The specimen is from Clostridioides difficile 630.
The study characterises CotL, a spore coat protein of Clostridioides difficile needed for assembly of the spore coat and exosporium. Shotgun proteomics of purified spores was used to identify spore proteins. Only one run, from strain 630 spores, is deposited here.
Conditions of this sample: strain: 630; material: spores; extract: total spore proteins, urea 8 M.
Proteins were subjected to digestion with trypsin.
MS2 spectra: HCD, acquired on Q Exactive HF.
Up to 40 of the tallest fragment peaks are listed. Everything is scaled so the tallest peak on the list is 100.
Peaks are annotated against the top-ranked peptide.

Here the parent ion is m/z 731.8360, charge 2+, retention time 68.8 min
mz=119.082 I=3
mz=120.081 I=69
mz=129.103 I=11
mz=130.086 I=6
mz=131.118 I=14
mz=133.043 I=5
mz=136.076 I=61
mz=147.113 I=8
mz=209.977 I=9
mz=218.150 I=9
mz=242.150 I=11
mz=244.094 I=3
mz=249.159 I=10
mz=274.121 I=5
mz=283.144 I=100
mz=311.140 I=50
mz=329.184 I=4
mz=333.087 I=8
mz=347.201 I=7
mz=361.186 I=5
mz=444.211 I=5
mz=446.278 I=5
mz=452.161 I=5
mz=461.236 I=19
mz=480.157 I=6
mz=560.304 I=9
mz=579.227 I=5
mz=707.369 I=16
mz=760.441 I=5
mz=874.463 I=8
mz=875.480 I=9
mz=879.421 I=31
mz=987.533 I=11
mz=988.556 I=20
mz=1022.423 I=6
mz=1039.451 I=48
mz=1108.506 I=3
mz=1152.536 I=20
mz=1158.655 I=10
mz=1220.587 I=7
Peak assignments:
- y1 +K, 147.113
- y2 +A, 218.150
- y4 +NE, 461.236
- y5 +V, 560.304
- y6 +F, 707.369
- y8 +GD, 879.421
- y9 +C(cam), 1039.451
- y10 +I, 1152.536
- b2 +FY, 311.140
- y1-18, 129.103
- y1-17, 130.086
- y3-18, 329.184
- y4-17, 444.211
- y9-17, 1022.423
- a2, 283.144
- internal NE, 244.094
- internal IC(cam), 274.121
- internal C(cam)GD, 333.087
- internal FVN, 361.186
- internal C(cam)GDF, 480.157
- imm. F, 120.081
- imm. C(cam), 133.043
- imm. Y, 136.076
Suggested sequence: FYIC(cam)GDFVNEAK
Certainty: 0.99
PTMs: carbamidomethylation on C4
Molecular formula: C67H95N15O20S
Mass error: -1.6 ppm
Share of listed intensity explained: 78%
Backbone bonds with an ion: 8 of 11
Source protein: Thiamine biosynthesis protein ThiF (thiF, Q186R2)
Species: Clostridioides difficile
Order taken from the database: F1-Y2, G5-D6, N9-E10